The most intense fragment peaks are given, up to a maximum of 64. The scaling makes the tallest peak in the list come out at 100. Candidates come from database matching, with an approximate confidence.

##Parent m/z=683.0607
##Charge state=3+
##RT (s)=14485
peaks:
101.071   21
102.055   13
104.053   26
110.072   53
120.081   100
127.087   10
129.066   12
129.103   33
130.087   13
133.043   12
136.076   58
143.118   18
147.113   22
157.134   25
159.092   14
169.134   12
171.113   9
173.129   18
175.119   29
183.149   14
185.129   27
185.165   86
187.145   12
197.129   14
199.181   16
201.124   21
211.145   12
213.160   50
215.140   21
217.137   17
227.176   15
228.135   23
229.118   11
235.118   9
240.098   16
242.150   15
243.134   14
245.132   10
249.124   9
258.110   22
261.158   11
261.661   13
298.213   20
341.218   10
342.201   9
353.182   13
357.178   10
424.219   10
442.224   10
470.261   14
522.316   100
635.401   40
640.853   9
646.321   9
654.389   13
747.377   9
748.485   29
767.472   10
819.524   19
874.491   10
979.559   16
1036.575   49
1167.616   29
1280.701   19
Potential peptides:
- IVQQ[+0.9840]IAILMGC[+57.0215]AILPHLR: 45%
- IVQ[+0.9840]QIAILMGC[+57.0215]AILPHLR: 40%
The peaks do not settle the modification site.
Protein: Splicing factor 3B subunit 1 (SF3B1, O75533)
Organism: Homo sapiens
Peaks accounted for, taking the likeliest candidate: {"522.316": "y4", "185.165": "a2", "110.072": "H immonium", "213.160": "b2", "1036.575": "y9", "635.401": "y5", "748.485": "y6", "175.119": "y1", "1167.616": "y10", "185.129": "int. IA", "104.053": "M immonium", "157.134": "int. IA-CO", "228.135": "int. VQ", "258.110": "int. QQ[+0.9840]", "215.140": "int. Q[+0.9840]I-CO", "101.071": "Q immonium", "298.213": "int. IAI", "1280.701": "y11", "819.524": "y7", "217.137": "int. LM-CO", "199.181": "int. IL-CO", "979.559": "y8", "227.176": "int. IL", "243.134": "int. Q[+0.9840]I", "470.261": "b4", "183.149": "int. LP-CO", "654.389": "b6", "261.661": "y4++", "211.145": "int. LP", "133.043": "C(cam) immonium", "357.178": "int. VQQ[+0.9840]", "767.472": "b7", "245.132": "int. LM", "341.218": "b3", "235.118": "int. PH", "640.853": "y11++"}

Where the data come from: The sample derives from Homo sapiens. Recorded for this sample: material: cells; extract: HLA class I bound peptides (immunoprecipitation); fraction: SCX fraction 3. Ion dissociation was performed by HCD.